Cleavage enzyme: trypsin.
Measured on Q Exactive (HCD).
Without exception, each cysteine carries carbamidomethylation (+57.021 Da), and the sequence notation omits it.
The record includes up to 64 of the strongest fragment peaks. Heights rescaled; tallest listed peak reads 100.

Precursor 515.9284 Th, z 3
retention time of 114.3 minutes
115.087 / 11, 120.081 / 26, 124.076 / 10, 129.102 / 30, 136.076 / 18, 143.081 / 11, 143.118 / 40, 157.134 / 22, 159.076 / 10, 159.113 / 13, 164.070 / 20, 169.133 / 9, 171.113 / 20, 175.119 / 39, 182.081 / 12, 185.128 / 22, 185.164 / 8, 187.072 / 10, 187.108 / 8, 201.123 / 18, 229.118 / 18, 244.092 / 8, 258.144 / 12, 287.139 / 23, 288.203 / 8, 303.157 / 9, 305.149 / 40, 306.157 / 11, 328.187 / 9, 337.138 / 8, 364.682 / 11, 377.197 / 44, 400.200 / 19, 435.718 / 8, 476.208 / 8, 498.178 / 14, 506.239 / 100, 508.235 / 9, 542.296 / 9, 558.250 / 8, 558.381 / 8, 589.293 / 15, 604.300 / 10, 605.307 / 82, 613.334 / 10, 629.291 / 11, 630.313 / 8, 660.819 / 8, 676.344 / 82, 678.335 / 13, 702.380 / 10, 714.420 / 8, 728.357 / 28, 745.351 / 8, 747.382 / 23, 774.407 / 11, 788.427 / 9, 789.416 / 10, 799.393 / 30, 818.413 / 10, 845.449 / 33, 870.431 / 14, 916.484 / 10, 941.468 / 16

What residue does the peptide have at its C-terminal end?
Arginine, R.

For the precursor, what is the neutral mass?
Evaluating 3 × (m/z − 1.00728) gives 1544.763 Da.

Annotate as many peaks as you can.
175.12 = y1 +R | 306.16 = y2 +M | 377.20 = y3 +A | 506.24 = y4 +E | 605.31 = y5 +V | 303.16 = y5(2+) | 676.34 = y6 +A | 747.38 = y7 +A | 818.41 = y8 +A | 171.11 = b2 +GL | 542.30 = b5 +KNE | 613.33 = b6 +A | 728.36 = b7 +D | 364.68 = b7(2+) | 799.39 = b8 +A | 400.20 = b8(2+) | 870.43 = b9 +A | 435.72 = b9(2+) | 941.47 = b10 +A | 143.12 = a2 | 115.09 = internal AA-CO | 143.08 = internal AA | 159.08 = internal AD-CO | 187.07 = internal AD | 201.12 = internal VE-CO | 229.12 = internal VE | 244.09 = internal NE

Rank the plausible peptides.
GLKNEADAAAVEAMR (almost certain)
Likely interfering peptide: LAAGLDNVTR/2 at m/z 515.29, with 185.13 = b2 | 604.30 = y5 | 774.41 = y7 | 845.45 = y8 | 916.48 = y9